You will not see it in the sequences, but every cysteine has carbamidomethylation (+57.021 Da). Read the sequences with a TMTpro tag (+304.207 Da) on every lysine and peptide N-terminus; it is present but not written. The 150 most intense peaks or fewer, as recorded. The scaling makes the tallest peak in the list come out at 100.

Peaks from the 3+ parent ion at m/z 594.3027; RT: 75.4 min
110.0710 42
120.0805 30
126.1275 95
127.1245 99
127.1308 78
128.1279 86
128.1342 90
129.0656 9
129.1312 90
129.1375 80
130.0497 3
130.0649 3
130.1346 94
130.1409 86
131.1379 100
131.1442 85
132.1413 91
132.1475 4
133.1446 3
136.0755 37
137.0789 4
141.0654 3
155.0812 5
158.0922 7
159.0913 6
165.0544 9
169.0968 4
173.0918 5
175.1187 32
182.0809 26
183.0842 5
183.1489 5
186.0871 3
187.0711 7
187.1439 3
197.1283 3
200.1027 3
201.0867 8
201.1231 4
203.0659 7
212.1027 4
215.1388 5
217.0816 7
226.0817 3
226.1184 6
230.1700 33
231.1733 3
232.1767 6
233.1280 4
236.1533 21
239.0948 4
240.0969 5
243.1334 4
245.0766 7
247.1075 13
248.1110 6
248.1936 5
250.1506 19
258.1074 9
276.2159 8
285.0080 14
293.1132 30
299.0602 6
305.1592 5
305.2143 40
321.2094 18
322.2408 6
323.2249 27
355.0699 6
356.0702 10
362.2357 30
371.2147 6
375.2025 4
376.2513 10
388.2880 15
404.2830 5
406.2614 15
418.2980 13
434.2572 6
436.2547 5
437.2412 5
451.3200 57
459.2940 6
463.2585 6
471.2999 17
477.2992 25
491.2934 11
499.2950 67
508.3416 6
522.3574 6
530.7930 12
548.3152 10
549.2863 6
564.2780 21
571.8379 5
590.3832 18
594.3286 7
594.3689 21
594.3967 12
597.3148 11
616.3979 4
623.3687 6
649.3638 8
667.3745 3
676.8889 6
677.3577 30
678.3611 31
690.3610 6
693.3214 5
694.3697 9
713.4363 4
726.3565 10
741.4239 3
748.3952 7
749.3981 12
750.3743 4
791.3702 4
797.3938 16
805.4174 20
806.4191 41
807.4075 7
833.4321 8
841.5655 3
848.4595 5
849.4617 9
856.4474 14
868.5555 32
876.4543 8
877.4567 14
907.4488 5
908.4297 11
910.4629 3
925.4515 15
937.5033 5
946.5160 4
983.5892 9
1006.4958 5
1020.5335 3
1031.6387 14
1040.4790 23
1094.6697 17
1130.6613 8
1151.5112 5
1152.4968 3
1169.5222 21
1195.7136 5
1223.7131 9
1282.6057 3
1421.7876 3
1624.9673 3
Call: GHIEDQAEQFFR [high]
Molecular formula: C73[13C]7H118N20[15N]2O24; Precursor mass error: -0.1 ppm; Explained intensity: 58%; Cleavages seen: 9 of 11; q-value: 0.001; Measured neutral mass: 1779.886 Da; Termini: one end was not made by the enzyme
Matched peaks: imm. H at 110.07, imm. F at 120.08, tag reporter at 126.13, tag reporter at 127.12, tag reporter at 127.13, tag reporter at 128.13, tag reporter at 128.13, tag reporter at 129.13, tag reporter at 129.14, tag reporter at 130.13, tag reporter at 130.14, tag reporter at 131.14, tag reporter at 131.14, tag reporter at 132.14, tag reporter at 132.15, tag reporter at 133.14, y1-NH3 at 158.09, y1 at 175.12, b2^2 at 250.15, y2-NH3 at 305.16, tag ion at 305.21, b1 at 362.24, b4^2 at 371.21, a2 at 471.30, b2 at 499.30, y4 at 597.31, y5 at 726.36, b4 at 741.42, y6 at 797.39, b5 at 856.45, y7-H2O at 907.45, y7-NH3 at 908.43, y7 at 925.45, y8 at 1040.48, y9-H2O at 1151.51, y9-NH3 at 1152.50, y9 at 1169.52, y10 at 1282.61

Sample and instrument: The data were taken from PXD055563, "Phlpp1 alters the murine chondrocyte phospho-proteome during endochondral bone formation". Source organism: Mus musculus. The sample: material: chondrocytes; extract: total protein (unenriched); fraction: 07. Proteins were subjected to digestion with trypsin. For these measurements the instrument was Orbitrap Fusion Lumos.